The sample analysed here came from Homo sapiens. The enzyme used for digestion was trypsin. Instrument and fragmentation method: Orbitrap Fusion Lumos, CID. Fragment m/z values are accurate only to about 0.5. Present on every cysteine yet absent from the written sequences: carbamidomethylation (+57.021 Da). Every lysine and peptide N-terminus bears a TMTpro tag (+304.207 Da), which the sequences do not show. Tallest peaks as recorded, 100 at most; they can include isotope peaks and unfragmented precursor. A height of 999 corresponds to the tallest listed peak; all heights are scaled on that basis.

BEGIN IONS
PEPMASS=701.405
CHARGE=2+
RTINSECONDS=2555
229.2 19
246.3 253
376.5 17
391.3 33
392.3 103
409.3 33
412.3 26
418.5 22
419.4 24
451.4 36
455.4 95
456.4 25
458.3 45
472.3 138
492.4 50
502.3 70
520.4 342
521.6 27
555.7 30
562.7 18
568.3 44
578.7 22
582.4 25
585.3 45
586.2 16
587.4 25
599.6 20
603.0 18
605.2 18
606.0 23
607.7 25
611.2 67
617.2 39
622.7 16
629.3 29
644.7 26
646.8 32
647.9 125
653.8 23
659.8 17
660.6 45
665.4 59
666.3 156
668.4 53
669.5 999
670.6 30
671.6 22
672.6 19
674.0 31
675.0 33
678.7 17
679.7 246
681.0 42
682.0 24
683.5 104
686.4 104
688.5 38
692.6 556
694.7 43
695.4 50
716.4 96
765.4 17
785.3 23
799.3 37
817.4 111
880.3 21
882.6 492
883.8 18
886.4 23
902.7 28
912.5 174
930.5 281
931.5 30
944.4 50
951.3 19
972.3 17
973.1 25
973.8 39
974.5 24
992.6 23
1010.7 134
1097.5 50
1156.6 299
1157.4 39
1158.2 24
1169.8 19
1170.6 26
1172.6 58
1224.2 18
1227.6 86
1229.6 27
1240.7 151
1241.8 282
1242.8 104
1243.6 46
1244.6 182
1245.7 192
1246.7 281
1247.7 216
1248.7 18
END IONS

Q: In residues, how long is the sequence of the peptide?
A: The peptide has 10 residues.

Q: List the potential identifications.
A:
1. SQPVTLPEAR (99%)

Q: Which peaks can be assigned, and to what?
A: 246.3 y2 | 392.3 b1 | 455.4 y4-NH3 | 456.4 y4-NH3 13C | 472.3 y4 | 492.4 a2 | 502.3 b2-H2O | 520.4 b2 | 521.6 b2 13C | 568.3 y5-NH3 | 585.3 y5 | 586.2 y5 13C | 668.4 y6-H2O | 669.5 y6-NH3 | 670.6 y6-NH3 13C | 686.4 y6 | 688.5 a4 | 692.6 parent-H2O(2+) | 716.4 b4 | 817.4 b5 | 882.6 y8 | 883.8 y8 13C | 912.5 b6-H2O | 930.5 b6 | 931.5 b6 13C | 992.6 y9-H2O | 1010.7 y9 or b7-NH3 | 1156.6 b8 | 1227.6 b9

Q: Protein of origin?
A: [F-actin]-monooxygenase MICAL3 (MICAL3, Q7RTP6), residues 1225 to 1234.

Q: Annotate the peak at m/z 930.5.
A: The peak at m/z 930.5 belongs to b6, i.e. the first 6 residues (SQPVTL), charge 1+.

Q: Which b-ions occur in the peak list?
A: b1, b2, b4, b5, b6, b8 and b9.

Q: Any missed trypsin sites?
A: Count: 0.